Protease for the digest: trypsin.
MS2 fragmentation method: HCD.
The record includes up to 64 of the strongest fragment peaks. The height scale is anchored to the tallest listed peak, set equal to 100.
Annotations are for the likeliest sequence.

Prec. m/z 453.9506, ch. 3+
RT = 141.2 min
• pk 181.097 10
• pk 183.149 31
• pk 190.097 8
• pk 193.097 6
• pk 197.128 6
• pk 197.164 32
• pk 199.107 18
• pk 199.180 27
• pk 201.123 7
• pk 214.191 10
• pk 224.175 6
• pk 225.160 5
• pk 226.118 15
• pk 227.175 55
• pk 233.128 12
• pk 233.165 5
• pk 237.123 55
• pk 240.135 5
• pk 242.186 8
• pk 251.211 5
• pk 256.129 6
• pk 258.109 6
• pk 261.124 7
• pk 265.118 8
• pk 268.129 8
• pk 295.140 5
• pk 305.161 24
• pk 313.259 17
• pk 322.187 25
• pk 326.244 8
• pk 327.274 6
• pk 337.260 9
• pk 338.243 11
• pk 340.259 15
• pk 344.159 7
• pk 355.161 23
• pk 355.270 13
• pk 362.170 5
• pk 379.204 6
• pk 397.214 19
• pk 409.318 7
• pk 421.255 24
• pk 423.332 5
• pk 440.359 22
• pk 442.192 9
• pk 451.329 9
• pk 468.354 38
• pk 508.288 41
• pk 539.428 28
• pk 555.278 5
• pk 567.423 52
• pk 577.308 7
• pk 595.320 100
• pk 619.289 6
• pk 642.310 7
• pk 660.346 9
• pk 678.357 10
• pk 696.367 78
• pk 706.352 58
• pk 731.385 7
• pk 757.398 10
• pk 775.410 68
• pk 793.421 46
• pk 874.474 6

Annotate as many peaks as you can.
mz,ion
322.19,y2
421.26,y3
508.29,y4
595.32,y5
696.37,y6
793.42,y7
397.21,y7^2
242.19,b2
355.27,b3
468.35,b4
567.42,b5
305.16,y2-NH3
577.31,y5-H2O
678.36,y6-H2O
775.41,y7-H2O
874.47,y8-H2O
224.18,b2-H2O
225.16,b2-NH3
337.26,b3-H2O
338.24,b3-NH3
451.33,b4-NH3
214.19,a2
327.27,a3
440.36,a4
539.43,a5
181.10,internal PT-H2O
197.13,internal VP
199.11,internal PT
199.18,internal IL-CO
227.18,internal IL
326.24,internal LLV
340.26,internal ILL

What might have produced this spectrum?
#1 KILLVPTSSVFR (prob. 99%)